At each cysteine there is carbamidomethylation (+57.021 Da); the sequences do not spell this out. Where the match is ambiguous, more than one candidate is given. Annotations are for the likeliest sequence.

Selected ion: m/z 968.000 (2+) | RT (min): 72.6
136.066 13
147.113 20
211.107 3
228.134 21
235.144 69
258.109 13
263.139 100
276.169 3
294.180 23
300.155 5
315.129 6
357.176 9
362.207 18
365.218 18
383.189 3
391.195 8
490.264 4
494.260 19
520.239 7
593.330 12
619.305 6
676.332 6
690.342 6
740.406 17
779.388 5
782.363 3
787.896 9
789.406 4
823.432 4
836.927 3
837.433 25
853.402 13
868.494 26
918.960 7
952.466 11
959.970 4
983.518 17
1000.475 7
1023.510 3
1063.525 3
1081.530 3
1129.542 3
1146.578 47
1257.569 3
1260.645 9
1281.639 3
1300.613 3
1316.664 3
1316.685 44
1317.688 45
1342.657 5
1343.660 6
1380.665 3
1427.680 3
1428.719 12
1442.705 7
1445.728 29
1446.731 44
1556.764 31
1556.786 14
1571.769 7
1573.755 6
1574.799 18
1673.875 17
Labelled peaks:
| m/z | ion |
|---|---|
| 147.11 | y1 |
| 294.18 | y2 |
| 365.22 | y3 |
| 494.26 | y4 |
| 593.33 | y5 |
| 740.41 | y6 |
| 868.49 | y7 |
| 983.52 | y8 |
| 1146.58 | y9 |
| 1316.69 | y11 |
| 1445.73 | y12 |
| 836.93 | y14 2+ |
| 263.14 | b2 |
| 362.21 | b3 |
| 490.26 | b4 |
| 619.31 | b5 |
| 676.33 | b6 |
| 789.41 | b7 |
| 952.47 | b8 |
| 1342.66 | b11 |
| 276.17 | y2-H2O |
| 1129.54 | y9-NH3 |
| 1428.72 | y12-NH3 |
| 1556.76 | y13-NH3 |
| 235.14 | a2 |
| 228.13 | internal-VQ |
| 258.11 | internal-QE |
| 300.16 | internal-EGI |
| 315.13 | internal-QEG |
| 357.18 | internal-VQE |
| 391.20 | internal-YVQ |
| 520.24 | internal-YVQE |
| 1317.69 | y11 13C |
| 1343.66 | b11 13C |
| 1446.73 | y12 13C |
Sequence: VYVQEGIYDKFVEAFK 99%
Modified residues: none | Explained intensity: 77% | Bonds covered: 14 of 15 | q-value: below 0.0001 | Protein: Aldehyde dehydrogenase (SMACR_08869, A0A8S8ZEQ2) | Location: 306-321 | Species: Sordaria macrospora | Neutral mass: 1933.985 Da

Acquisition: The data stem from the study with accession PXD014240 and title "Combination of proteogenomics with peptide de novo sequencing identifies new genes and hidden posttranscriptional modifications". The biological material was derived from Sordaria macrospora. Sample conditions: strain: R19027 (wild type); genotype: wild type; genome: PRJNA391581; material: mycelium; time: 7 days; medium: BMM liquid medium; method: trypsin digestion, pH 8. The peptides result from digestion with trypsin.